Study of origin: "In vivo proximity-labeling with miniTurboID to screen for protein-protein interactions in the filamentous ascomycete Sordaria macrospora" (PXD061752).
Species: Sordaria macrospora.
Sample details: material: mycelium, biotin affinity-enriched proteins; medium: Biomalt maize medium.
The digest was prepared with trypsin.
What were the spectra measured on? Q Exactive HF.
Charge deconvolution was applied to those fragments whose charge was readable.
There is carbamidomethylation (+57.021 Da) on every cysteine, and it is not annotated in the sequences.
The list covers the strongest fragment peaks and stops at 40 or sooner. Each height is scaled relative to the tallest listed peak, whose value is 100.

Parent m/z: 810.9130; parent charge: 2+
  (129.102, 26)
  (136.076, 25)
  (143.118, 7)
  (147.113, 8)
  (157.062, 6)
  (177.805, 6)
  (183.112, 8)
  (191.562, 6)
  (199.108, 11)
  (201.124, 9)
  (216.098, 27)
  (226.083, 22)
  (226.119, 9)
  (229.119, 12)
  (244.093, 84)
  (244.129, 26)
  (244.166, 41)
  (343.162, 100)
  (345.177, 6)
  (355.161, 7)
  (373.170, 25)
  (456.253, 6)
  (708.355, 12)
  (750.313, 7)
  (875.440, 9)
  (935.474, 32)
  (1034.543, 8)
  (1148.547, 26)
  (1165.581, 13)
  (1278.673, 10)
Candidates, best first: {"NEVIMVNIGSTSTGAK": "90%"}
Chemical formula: C67H117N19O25S
Share of listed intensity explained: 66%
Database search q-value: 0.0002
Protein: Eukaryotic translation initiation factor 2 subunit gamma (SMACR_00630, A0A8S8ZV65)
Residues: 442-457
Organism: Sordaria macrospora
Neutral mass: 1619.811 Da
Peak annotations:
  (129.102, 26) [y1-H2O]
  (136.076, 25) [unknown]
  (143.118, 7) [unknown]
  (147.113, 8) [y1]
  (157.062, 6) [unknown]
  (177.805, 6) [unknown]
  (183.112, 8) [unknown]
  (191.562, 6) [unknown]
  (199.108, 11) [unknown]
  (201.124, 9) [y2-NH3]
  (216.098, 27) [a2]
  (226.083, 22) [b2-H2O]
  (226.119, 9) [unknown]
  (229.119, 12) [int(EV)]
  (244.093, 84) [b2]
  (244.129, 26) [unknown]
  (244.166, 41) [unknown]
  (343.162, 100) [b3]
  (345.177, 6) [unknown]
  (355.161, 7) [unknown]
  (373.170, 25) [unknown]
  (456.253, 6) [b4]
  (708.355, 12) [y8]
  (750.313, 7) [unknown]
  (875.440, 9) [unknown]
  (935.474, 32) [y10]
  (1034.543, 8) [y11]
  (1148.547, 26) [y12-NH3]
  (1165.581, 13) [y12]
  (1278.673, 10) [y13]